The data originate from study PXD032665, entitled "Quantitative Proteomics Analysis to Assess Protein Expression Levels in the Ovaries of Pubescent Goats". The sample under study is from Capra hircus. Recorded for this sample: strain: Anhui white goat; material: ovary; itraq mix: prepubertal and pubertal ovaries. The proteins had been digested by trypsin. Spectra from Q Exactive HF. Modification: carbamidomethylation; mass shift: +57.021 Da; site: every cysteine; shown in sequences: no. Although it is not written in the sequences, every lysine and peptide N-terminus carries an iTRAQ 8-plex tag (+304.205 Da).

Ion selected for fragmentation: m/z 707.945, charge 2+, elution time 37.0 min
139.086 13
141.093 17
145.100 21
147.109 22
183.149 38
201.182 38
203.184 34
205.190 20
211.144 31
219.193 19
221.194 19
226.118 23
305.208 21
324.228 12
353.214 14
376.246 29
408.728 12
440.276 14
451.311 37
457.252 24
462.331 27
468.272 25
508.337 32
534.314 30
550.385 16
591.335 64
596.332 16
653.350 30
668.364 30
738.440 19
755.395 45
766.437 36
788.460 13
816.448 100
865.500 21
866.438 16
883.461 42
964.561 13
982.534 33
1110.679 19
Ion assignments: y1 451.311 | b4 766.437 | b3 653.350 | b1 468.272 | whole tag 305.208 | b5 865.500 | a4 738.440 | b2 596.332 | y2 550.385 | a1 440.276 | b6 964.561
Peptide matches:
- YQGLVVK (prob. 0.98)
Mods: only the fixed ones | Elemental formula: C52[13C]14H111N15[15N]2O16 | Calculated mass: 1413.8805 Da | Backbone bonds with an ion: 6 of 6